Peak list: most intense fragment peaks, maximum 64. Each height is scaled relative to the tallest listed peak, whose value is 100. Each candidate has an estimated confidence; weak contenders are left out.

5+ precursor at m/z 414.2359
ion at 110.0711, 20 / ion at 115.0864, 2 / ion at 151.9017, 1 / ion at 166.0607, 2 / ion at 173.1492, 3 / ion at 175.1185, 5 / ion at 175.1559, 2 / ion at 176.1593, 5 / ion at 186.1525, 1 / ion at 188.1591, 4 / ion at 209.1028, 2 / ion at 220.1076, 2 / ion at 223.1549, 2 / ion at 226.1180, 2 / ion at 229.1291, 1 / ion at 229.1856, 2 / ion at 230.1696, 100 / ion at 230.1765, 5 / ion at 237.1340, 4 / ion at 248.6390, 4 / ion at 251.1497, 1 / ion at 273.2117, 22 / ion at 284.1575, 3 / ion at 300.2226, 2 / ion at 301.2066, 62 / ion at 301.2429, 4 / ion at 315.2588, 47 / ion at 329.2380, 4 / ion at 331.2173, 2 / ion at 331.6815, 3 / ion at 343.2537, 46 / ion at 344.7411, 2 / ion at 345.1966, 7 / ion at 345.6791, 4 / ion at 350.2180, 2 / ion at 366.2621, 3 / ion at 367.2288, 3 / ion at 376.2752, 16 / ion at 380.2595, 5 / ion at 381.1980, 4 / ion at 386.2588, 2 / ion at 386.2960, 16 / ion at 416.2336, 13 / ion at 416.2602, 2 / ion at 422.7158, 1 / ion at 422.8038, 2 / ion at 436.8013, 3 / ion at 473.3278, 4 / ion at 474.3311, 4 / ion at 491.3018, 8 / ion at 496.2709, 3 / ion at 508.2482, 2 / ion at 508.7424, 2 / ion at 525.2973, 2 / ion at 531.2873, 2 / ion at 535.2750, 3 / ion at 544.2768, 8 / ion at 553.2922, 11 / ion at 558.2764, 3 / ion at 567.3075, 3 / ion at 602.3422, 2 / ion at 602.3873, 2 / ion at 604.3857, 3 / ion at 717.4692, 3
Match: [TMT6plex]-ADHHAT[Dehydrated]NGVVHLIDK[TMT6plex]
Conf.: 90%
Also possible: none found
Mass error: +0.2 ppm
Intensity explained: 53%
Backbone bonds with an ion: 11 of 14
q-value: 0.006
Residues the ladder does not order: N7-G8, V9-H11
Interpreted peaks: y1+ +K[TMT6plex] at 376.2752 | y2+ +D at 491.3018 | y3+ +I at 604.3857 | y4+ +L at 717.4692 | b1+ +[TMT6plex]-A at 301.2066 | b2+ +D at 416.2336 | b3+ +H at 553.2922 | b4++ +H at 345.6791 | b5++ +A at 381.1980 | b6++ +T[Dehydrated] at 422.7158 | b8++ +NG at 508.2482 | a1+ at 273.2117 | a3+ at 525.2973 | int. VHL at 350.2180 | imm H at 110.0711 | cleaved tag at 230.1696

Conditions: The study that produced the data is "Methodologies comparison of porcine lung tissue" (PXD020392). Source organism: Sus scrofa domesticus. The sample: material: lung tissue; tmt mix: control and hydrogen sulfide inhalation lung samples; fraction: fraction 4. The proteins were cleaved with trypsin. Mass spectrometer: Orbitrap Fusion Lumos. Fragmentation method: HCD.